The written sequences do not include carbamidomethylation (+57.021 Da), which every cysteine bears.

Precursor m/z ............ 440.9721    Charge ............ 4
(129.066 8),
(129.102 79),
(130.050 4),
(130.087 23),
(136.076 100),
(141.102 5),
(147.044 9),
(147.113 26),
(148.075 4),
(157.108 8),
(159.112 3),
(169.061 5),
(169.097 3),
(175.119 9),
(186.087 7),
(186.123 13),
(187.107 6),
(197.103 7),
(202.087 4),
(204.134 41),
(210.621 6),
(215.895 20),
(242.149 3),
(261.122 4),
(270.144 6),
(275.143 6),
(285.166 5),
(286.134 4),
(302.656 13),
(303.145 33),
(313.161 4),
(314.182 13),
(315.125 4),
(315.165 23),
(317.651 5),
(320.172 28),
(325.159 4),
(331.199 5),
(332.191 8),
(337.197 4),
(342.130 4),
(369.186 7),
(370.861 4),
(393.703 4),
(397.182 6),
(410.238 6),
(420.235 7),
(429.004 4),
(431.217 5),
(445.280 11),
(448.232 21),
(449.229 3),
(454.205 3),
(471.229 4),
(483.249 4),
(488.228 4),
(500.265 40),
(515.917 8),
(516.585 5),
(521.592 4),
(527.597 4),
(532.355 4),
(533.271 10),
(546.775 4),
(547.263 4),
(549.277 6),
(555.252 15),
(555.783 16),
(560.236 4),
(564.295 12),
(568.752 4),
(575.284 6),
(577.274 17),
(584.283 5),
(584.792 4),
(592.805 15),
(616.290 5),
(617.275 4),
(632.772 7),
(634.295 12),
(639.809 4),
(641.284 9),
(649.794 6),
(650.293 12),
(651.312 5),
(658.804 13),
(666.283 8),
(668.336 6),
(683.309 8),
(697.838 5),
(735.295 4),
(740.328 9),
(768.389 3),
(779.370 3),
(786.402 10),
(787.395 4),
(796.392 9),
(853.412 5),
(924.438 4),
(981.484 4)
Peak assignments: y1 (147.113) | y2 (204.134) | y3 (332.191) | y4 (445.280) | y7 (786.402) | y7^2+ (393.703) | y9^2+ (500.265) | y10^2+ (564.295) | y11^2+ (592.805) | y14^3+ (533.271) | b2 (320.172) | b3 (448.232) | b4 (577.274) | b5 (634.295) | b5^2+ (317.651) | b11^2+ (658.804) | b13^2+ (779.370) | y1-18 (129.102) | y1-17 (130.087) | y2-18 (186.123) | y2-17 (187.107) | y3-18 (314.182) | y3-17 (315.165) | y7-18 (768.389) | y10-17^2+ (555.783) | b2-17 (303.145) | b5-18 (616.290) | b11-18^2+ (649.794) | b11-17^2+ (650.293) | a3 (420.235) | a4 (549.277) | int GQ (186.087) | int LQ (242.149) | int RQ (285.166) | int PED (342.130) | int RQEG (471.229) | imm Y (136.076)
Suggested sequence: YRQEGQGRPEDLQGK 0.99
PTMs: none; Chemical formula: C73H117N25O26; Theoretical neutral mass: 1759.8602 Da; Explained intensity: 64%; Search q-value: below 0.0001; Taxon: Echinococcus multilocularis; Residues whose order the peaks leave open: G7-R8, P9-D11

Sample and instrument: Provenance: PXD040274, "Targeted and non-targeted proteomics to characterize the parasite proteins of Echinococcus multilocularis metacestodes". The sample comes from Echinococcus multilocularis. Experimental condition: material: metacestode vesicle tissue; method: nanoLC C18, Q Exactive, data-dependent label-free. The protease used was trypsin. Fragmentation type: HCD.